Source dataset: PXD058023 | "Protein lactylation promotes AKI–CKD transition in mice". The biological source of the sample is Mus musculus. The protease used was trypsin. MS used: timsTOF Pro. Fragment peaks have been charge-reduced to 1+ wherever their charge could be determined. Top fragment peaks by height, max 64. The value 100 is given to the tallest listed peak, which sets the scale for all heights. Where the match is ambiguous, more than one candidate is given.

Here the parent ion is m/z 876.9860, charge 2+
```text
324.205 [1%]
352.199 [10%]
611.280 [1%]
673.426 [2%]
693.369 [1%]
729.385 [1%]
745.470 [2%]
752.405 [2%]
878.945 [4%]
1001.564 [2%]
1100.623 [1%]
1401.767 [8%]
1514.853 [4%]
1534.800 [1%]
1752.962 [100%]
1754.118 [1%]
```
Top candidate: THLPGFVEQAGALK(+86.04)AK
Confidence: speculative, 30%
Lower-ranked matches: THLPGFVEQAGALKAK(+86.04) - speculative, 5%
Precursor neutral mass: 1751.957 Da
Peak assignments for the leading candidate:
mz,ion
673.43,y_6
1001.56,y_9
1100.62,y_10
1401.77,y_13
1514.85,y_14
352.20,b_3
752.41,b_7
324.21,a_3
1752.96,parent